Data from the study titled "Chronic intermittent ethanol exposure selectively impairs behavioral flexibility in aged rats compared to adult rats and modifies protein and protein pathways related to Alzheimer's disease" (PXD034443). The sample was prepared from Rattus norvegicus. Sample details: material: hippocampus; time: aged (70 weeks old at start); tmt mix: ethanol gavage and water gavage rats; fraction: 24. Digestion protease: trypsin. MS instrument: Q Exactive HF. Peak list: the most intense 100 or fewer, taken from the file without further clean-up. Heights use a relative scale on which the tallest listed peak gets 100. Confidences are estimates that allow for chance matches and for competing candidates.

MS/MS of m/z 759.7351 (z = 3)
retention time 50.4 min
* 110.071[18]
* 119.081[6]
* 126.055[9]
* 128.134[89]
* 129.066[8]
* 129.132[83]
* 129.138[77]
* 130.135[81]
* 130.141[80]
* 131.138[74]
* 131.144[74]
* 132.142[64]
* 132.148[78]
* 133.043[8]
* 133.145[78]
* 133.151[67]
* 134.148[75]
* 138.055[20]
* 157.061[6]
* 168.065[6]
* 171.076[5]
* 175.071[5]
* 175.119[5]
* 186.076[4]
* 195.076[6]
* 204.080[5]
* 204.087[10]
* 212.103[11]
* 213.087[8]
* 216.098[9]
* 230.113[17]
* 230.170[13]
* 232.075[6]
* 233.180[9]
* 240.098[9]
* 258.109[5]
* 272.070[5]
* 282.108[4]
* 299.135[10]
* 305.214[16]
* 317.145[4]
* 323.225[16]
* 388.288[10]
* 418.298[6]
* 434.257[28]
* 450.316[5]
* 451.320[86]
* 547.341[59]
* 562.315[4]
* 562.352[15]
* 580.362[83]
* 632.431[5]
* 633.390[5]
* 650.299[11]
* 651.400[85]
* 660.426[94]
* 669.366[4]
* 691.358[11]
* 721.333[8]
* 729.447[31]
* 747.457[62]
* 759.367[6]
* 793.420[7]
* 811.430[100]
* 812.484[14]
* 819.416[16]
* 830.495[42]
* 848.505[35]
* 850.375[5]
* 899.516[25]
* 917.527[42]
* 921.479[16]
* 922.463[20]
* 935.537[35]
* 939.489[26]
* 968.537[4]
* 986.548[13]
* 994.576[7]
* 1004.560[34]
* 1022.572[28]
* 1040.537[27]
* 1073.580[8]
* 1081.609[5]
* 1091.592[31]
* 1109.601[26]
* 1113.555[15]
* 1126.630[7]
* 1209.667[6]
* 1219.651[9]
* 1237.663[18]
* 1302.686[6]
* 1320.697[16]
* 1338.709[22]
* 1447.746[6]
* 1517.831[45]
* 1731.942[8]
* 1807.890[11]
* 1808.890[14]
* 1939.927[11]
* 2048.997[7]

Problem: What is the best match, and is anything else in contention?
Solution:
1. [TMTpro]-ELLSTSSSQTQC[Carbamidomethyl]AEK[TMTpro] 99%

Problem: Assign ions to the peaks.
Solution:
reporter: 128.134
reporter: 129.132
reporter: 129.138
reporter: 130.135
reporter: 130.141
reporter: 131.138
reporter: 131.144
reporter: 132.142
reporter: 132.148
imm. C(cam): 133.043
reporter: 133.145
reporter: 133.151
reporter: 134.148
internal SS-H2O: 157.061
internal SS: 175.071
internal C[Carbamidomethyl]A-CO: 204.080
internal QT-H2O: 212.103
internal SQ: 216.098
internal QT: 230.113
internal C[Carbamidomethyl]A: 232.075
internal SQT-H2O: 299.135
tag ion: 305.214
internal SQT: 317.145
b1: 434.257
y1: 451.320
b2: 547.341
y2-H2O: 562.352
y2: 580.362
a3: 632.431
y3-H2O: 633.390
y3: 651.400
b3: 660.426
b4-H2O: 729.447
b4: 747.457
y4-H2O: 793.420
y4: 811.430
b5-H2O: 830.495
b5: 848.505
b6-H2O: 917.527
y5-H2O: 921.479
b6: 935.537
y5: 939.489
a7: 994.576
b7-H2O: 1004.560
b7: 1022.572
y6: 1040.537
a8: 1081.609
b8-H2O: 1091.592
b8: 1109.601
a9: 1209.667
b9-H2O: 1219.651
b9: 1237.663
b10-H2O: 1320.697
b10: 1338.709

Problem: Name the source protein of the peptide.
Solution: WD repeat-containing protein 91 (Wdr91, B2RYI0), residues 342 to 356.

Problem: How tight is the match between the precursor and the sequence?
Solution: The theoretical m/z is 759.7345, which gives an error of +0.9 ppm.